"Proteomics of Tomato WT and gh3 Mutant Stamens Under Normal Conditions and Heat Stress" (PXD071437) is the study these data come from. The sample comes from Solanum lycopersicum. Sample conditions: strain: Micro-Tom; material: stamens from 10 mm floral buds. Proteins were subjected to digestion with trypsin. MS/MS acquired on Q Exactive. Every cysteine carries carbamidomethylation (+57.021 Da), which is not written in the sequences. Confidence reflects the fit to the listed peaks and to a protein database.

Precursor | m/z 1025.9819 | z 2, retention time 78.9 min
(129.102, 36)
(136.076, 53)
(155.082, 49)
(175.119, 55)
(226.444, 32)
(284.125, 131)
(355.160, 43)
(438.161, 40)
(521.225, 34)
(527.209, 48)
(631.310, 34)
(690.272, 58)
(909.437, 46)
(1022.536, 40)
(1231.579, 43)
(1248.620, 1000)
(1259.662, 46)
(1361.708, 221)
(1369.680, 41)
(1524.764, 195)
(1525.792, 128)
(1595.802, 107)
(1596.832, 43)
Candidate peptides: {"DGPGEAYLPEIYNNTELR": "90%"}
Formula: C90H135N23O32
Theoretical neutral mass: 2049.9643 Da
Matched intensity: 86%
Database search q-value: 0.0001
Precursor neutral mass: 2049.949 Da
Order taken from the database: D1-E5, P9-E10, Y12-L17
Marked peaks: 175.119 y1; 909.437 y7; 1022.536 y8; 1248.620 y10; 1361.708 y11; 1524.764 y12; 1595.802 y13; 527.209 b6; 690.272 b7; 1231.579 y10-NH3; 438.161 b5-H2O; 155.082 int GP; 284.125 int PGE; 355.160 int PGEA; 631.310 int PGEAYL; 136.076 imm(Y)